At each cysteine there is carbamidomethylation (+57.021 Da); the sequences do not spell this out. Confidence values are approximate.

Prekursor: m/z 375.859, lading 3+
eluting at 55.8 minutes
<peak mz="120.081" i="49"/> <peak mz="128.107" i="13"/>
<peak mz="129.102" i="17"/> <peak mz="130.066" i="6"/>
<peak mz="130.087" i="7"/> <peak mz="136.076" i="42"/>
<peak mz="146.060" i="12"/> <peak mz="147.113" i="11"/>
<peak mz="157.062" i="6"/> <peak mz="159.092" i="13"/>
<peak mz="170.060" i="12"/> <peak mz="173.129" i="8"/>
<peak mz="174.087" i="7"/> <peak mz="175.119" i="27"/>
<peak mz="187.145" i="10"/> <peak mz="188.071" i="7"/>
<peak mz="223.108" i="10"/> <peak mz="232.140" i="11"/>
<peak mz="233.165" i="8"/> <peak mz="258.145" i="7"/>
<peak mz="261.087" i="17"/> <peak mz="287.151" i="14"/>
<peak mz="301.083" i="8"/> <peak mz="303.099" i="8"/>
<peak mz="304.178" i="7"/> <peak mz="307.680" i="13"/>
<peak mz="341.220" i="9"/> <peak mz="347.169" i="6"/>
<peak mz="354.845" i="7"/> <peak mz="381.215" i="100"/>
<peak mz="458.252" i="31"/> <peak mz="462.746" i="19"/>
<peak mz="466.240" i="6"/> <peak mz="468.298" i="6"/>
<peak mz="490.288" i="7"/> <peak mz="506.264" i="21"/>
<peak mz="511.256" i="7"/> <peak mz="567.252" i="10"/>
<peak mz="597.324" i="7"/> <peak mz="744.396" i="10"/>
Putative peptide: NSYFRPWR (confidence 99%)
Bonds covered: 6 of 7; Taxon: Bombyx mori; Order not shown by the fragments: P6-W7
Identified fragments: 175.119 (y1) | 458.252 (y3) | 307.680 (y4(2+)) | 381.215 (y5(2+)) | 462.746 (y6(2+)) | 506.264 (y7(2+)) | 597.324 (y4-NH3) | 744.396 (y5-NH3) | 174.087 (a2) | 304.178 (FR internal) | 120.081 (immonium F) | 136.076 (immonium Y) | 159.092 (immonium W)

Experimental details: The sample analysed here came from Bombyx mori. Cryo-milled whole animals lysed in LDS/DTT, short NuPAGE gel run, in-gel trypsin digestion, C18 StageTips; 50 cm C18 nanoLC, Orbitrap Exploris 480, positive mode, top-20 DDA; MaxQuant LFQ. Conditions of this sample: material: whole animal; time: pupa, day 3 post-pupation; stage: pupa. Digestion protease: trypsin. Setup: Orbitrap Exploris 480, HCD.